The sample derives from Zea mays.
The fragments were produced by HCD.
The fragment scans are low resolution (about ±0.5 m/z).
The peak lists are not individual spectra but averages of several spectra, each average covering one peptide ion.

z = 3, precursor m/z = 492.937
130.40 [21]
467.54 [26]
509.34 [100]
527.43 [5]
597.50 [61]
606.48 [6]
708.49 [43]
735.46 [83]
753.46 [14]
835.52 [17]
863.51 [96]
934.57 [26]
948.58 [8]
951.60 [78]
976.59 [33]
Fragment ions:
mz,ion
467.54,y8-H2O++
509.34,b4-NH3
597.50,y5 or b10++
606.48,b5-NH3
934.57,y8-NH3
951.60,y8
Plausible peptides:
1. QLFHPEQLISHK: 60%